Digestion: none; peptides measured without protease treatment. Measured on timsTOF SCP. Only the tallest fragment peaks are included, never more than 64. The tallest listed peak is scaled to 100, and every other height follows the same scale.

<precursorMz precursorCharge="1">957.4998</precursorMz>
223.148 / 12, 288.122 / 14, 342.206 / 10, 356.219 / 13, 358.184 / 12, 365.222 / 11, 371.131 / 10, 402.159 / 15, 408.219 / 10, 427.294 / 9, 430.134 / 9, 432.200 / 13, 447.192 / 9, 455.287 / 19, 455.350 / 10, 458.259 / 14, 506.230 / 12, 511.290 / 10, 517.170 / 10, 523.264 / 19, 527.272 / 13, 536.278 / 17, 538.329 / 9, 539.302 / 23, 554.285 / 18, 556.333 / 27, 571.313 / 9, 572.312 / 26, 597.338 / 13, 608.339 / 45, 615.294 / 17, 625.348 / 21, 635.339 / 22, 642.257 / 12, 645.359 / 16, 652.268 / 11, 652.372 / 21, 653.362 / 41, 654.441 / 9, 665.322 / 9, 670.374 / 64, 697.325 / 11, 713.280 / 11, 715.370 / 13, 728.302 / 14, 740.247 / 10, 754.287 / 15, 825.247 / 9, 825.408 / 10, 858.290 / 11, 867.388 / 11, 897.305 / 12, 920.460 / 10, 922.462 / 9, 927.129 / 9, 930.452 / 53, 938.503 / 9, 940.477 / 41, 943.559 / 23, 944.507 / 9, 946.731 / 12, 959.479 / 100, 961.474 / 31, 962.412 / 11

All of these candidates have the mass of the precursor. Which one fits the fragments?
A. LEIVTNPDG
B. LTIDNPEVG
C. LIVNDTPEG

A

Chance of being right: 85%
Other contenders: IELVTNPDG, 10%
Peak annotations (best match): 288.122: y3, 342.206: int EIV, 356.219: b3, 402.159: y4, 427.294: a4, 455.287: b4, 538.329: b5-H2O, 556.333: b5, 652.372: b6-H2O, 653.362: b6-NH3, 670.374: b6, 715.370: y7, 940.477: parent-NH3